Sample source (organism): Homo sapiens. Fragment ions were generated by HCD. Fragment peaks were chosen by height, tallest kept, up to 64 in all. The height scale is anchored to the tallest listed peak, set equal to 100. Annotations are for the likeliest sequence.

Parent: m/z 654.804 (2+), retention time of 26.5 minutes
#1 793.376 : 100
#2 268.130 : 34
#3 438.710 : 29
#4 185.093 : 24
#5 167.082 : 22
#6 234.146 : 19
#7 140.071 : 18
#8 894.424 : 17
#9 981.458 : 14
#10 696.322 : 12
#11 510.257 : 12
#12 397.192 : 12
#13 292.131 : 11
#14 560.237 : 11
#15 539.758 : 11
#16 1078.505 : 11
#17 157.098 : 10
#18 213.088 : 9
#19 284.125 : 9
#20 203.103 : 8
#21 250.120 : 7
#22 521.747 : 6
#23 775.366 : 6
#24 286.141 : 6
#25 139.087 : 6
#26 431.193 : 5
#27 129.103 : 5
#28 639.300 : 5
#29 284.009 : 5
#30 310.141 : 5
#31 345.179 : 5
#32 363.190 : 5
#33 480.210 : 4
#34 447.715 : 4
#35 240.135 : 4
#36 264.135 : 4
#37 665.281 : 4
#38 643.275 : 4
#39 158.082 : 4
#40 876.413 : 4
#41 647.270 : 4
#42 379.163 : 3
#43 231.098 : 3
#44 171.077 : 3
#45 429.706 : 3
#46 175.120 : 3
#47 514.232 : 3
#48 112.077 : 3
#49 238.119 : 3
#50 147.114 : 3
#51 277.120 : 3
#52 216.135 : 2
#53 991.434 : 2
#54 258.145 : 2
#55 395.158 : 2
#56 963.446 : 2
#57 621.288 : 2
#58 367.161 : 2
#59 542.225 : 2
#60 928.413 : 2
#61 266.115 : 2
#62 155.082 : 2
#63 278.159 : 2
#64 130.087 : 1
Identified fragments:
y(1) +K: 147.114
y(2) +S: 234.146
y(3) +E: 363.190
y(4) +F: 510.257
y(5) +E: 639.300
y(6) +G: 696.322
y(7) +P: 793.376
y(7)^2: 397.192
y(8) +T: 894.424
y(8)^2: 447.715
y(9) +S: 981.458
y(10) +P: 1078.505
y(10)^2: 539.758
b(2) +ET: 231.098
y(1)-H2O: 129.103
y(1)-NH3: 130.087
y(2)-H2O: 216.135
y(3)-H2O: 345.179
y(5)-H2O: 621.288
y(7)-H2O: 775.366
y(8)-H2O: 876.413
y(8)-H2O^2: 438.710
y(9)-H2O: 963.446
b(2)-H2O: 213.088
b(3)-H2O: 310.141
b(9)-H2O: 928.413
a(2): 203.103
internal PG: 155.082
internal PS-CO: 157.098
internal PS-H2O: 167.082
internal PS: 185.093
internal PGE-H2O: 266.115
internal TPS-H2O: 268.130
internal EF: 277.120
internal PGE: 284.125
internal TPS: 286.141
internal PGEF: 431.193
internal PGEFE: 560.237
internal PGEFES: 647.270
Plausible peptides: {"ETPSTPGEFESK": 0.99}
Formula: C56H85N13O23
Share of listed intensity explained: 80%
Source protein: Sulfotransferase 4A1 (SULT4A1, Q9BR01)
Protein's organism: Homo sapiens
Neutral mass: 1307.593 Da
Order not fixed by the main ion series: E1-T2